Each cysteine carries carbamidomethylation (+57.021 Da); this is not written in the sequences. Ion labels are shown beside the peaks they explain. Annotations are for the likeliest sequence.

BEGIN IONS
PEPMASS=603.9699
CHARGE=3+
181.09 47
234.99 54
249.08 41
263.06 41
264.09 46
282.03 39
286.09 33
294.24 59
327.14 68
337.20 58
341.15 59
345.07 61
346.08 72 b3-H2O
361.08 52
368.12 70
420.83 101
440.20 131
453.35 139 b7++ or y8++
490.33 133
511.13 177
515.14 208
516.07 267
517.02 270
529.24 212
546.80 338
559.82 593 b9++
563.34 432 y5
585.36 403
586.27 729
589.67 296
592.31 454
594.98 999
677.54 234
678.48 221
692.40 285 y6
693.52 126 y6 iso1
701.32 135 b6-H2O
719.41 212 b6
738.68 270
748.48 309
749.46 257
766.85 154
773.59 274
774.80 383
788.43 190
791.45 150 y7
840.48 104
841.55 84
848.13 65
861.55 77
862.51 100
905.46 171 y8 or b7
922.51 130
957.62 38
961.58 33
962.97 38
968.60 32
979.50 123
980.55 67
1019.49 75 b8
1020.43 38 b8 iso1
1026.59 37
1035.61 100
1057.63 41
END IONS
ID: EYAQNIWNVEPSDLK(+4.03)
Est. probability: 99%
Modified residues: a SILAC label on K15 | Molecular formula: C81H116[2H]4N20O27 | Calculated monoisotopic mass: 1808.8883 Da | Precursor mass error: -0.2 ppm | Share of listed intensity explained: 22% | Protein match: Glycogen phosphorylase, liver form (PYGL, P06737) | Residues: 820-834 | Neutral mass: 1808.888 Da

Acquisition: The sample was prepared from Homo sapiens. Sample conditions: strain: Flp-In T-REx 293; material: cells; time: 3 h induction. Peptides were produced with trypsin as the protease. MS instrument: LTQ Orbitrap Elite. The fragment scans are low resolution (about ±0.5 m/z).